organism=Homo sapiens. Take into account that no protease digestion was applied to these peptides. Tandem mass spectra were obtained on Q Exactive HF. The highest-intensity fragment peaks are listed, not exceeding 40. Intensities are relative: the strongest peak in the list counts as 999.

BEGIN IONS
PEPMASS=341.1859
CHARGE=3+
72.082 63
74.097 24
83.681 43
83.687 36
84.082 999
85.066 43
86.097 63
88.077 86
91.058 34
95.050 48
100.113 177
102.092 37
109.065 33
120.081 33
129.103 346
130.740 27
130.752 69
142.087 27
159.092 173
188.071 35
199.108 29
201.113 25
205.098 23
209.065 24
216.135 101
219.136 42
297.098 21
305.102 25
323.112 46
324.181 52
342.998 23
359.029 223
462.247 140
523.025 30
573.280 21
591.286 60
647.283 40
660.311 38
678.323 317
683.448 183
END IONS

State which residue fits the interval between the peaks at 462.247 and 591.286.
A residue mass of 129.043, that of glutamate (E), matches the observed gap of 129.039.

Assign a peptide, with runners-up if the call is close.
KSKSETRW (0.99)

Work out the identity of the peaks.
84.082 -> imm(K-NH3) | 678.323 -> y5 | 159.092 -> imm(W) | 462.247 -> y3 | 216.135 -> b2 | 591.286 -> y4 | 660.311 -> y5-H2O | 199.108 -> b2-NH3 | 205.098 -> y1 | 573.280 -> y4-H2O

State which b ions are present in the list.
b2.